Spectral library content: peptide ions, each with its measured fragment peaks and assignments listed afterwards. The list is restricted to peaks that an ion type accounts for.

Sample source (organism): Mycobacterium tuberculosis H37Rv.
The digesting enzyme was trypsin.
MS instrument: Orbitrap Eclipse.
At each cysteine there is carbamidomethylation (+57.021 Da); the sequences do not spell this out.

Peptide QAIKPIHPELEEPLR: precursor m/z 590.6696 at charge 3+
• 110.071   36 "immonium H"
• 175.119   100 "y1"
• 288.204   56 "y2"
• 385.257   25 "y3"
• 491.764   36 "y8^2+"
• 584.668   34 "precursor-H2O^3+"
• 643.340   31 "y5"
• 665.360   28 "y11^2+"
• 729.403   37 "y12^2+"
• 756.426   45 "y6"
• 982.526   64 "y8"
Posterior probability: 0.99

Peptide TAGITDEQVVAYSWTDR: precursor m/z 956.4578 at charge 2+
• 143.118   14 "int(GI-CO)"
• 145.097   10 "a2"
• 171.112   3 "int(GI)"
• 173.092   12 "b2"
• 175.119   23 "y1"
• 217.082   3 "int(TD)"
• 230.114   51 "b3"
• 254.149   3 "int(GIT-H2O)"
• 258.109   4 "int(EQ)"
• 272.161   7 "int(GIT)"
• 290.145   4 "y2"
• 315.203   28 "a4"
• 325.186   4 "b4-H2O"
• 343.199   13 "b4"
• 346.124   4 "int(TDE)"
• 373.136   4 "int(DEQ)"
• 391.196   8 "y3"
• 426.236   6 "b5-H2O"
• 444.246   5 "b5"
• 474.184   9 "int(TDEQ)"
• 541.264   5 "b6-H2O"
• 559.274   6 "b6"
• 577.275   11 "y4"
• 664.306   37 "y5"
• 670.307   7 "b7-H2O"
• 688.318   4 "b7"
• 798.362   5 "b8-H2O"
• 816.376   7 "b8"
• 827.369   38 "y6"
• 897.424   8 "b9-H2O"
• 898.406   86 "y7"
• 915.443   6 "b9"
• 996.494   3 "b10-H2O"
• 997.473   100 "y8"
• 1014.511   3 "b10"
• 1096.540   46 "y9"
• 1206.581   3 "y10-H2O"
• 1207.568   6 "y10-NH3"
• 1224.599   37 "y10"
• 1335.633   4 "b13"
• 1353.641   24 "y11"
• 1468.667   20 "y12"
• 1569.712   25 "y13"
Posterior probability: 0.99